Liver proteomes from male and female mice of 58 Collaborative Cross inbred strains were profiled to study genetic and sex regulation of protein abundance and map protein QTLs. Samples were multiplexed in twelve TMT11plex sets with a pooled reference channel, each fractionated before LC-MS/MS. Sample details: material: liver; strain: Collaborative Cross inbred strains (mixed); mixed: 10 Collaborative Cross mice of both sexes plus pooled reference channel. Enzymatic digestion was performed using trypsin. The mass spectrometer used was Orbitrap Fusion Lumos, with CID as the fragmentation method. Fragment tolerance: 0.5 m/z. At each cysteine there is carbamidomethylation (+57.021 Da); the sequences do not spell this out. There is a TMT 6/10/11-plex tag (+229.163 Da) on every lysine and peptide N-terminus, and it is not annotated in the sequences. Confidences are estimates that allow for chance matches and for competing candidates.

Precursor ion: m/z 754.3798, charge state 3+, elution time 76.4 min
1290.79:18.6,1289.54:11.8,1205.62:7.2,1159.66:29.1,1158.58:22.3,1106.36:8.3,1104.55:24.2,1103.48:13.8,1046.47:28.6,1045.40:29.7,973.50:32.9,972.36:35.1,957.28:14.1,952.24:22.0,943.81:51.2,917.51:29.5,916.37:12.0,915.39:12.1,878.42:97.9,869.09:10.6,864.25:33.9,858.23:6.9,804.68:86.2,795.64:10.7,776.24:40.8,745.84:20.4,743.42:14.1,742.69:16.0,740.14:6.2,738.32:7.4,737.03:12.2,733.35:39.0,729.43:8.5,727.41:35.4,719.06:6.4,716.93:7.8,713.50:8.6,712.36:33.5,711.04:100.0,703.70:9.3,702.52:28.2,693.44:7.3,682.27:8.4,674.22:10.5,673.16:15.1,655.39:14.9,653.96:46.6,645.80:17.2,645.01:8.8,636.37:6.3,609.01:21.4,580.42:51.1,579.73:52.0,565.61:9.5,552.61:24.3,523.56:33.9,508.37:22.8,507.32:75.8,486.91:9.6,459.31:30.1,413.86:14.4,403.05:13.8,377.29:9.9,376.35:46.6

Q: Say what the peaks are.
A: 376.35 is y1; 507.32 is y2; 858.23 is y5; 915.39 is y6; 972.36 is y7; 486.91 is y7²⁺; 1103.48 is y8; 552.61 is y8²⁺; 609.01 is y9²⁺; 673.16 is y10²⁺; 729.43 is y11²⁺; 917.51 is b6; 1045.40 is b7; 1158.58 is b8; 579.73 is b8²⁺; 1289.54 is b9; 645.80 is b9²⁺; 702.52 is b11²⁺; 776.24 is b12²⁺; 804.68 is b13²⁺; 943.81 is b15²⁺; 869.09 is b14-H2O²⁺; 377.29 is y1 M+1; 508.37 is y2 M+1

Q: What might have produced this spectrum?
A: VADECIQIMGGM(+15.99)GFMK, probability 99%

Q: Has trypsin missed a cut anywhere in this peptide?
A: Missed sites: 0.

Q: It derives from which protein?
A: Very long-chain specific acyl-CoA dehydrogenase, mitochondrial (Acadvl, P50544), residues 430 to 445.

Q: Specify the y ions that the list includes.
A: y1, y2, y5, y6, y7, y8, y9, y10 and y11.

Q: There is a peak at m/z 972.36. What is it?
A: Peak at m/z 972.36, assigned y7: the last 7 residues (GGMGFMK), charge 1+.